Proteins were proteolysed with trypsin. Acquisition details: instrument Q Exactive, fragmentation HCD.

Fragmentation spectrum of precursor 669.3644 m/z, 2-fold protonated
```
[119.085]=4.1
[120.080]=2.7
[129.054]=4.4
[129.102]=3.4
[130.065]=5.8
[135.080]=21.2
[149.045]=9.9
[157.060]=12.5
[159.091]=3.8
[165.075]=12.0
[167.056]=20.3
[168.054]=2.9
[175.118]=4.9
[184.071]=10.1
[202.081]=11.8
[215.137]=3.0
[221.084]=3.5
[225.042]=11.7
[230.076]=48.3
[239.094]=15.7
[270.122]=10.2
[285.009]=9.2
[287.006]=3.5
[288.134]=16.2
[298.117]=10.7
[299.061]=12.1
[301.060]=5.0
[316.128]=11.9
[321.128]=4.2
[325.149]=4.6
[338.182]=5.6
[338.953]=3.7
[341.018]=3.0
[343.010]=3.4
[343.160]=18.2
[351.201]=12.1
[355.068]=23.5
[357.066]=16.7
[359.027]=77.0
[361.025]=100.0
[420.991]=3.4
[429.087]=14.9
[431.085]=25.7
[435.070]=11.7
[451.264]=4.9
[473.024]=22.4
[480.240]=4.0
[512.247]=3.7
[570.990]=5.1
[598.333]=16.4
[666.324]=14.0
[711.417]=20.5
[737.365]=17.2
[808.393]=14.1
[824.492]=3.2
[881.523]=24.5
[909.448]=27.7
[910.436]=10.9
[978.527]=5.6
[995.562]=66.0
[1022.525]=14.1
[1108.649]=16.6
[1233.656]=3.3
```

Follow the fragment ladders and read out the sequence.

A precursor at m/z 669.3644 with charge 2+ means a neutral mass of 1336.714 Da.

Starting from water plus a proton (19.018), the y series reads from the C-terminus:
y1 175.118: +156.100 = R
y2 338.182: +163.064 = Y
y3 451.264: +113.082 = L/I
y4 598.333: +147.069 = F
y5 711.417: +113.084 = L/I
y6 824.492: +113.075 = L/I
y7 881.523: +57.031 = G
y8 995.562: +114.039 = N
y9 1108.649: +113.087 = L/I
The gap from the last y ion to the whole peptide (MH+) is 229.07, which corresponds to a gap that could be D + N

With a proton (1.007) as the starting point, the b ladder from the N-terminus reads:
b2 230.076: +229.069 = a gap that could be D + N
b3 343.160: +113.084 = L/I

Together the steps give <229.069>LNGLLFLYR, with each open stretch written as its mass. L is written for L/I.

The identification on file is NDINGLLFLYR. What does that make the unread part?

229.069 = ND (calculated 229.070)
Its calculated mass is 1336.714 Da, and the precursor gives 1336.714.

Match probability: 0.99
Peak identities: y8 at 995.56, b2 at 230.08, y7 at 881.52, y5 at 711.42, b3 at 343.16, y9 at 1108.65, y4 at 598.33, a2 at 202.08, y8-NH3 at 978.53, y2 at 338.18, y3 at 451.26, y1 at 175.12, b3-H2O at 325.15, y6 at 824.49, imm. F at 120.08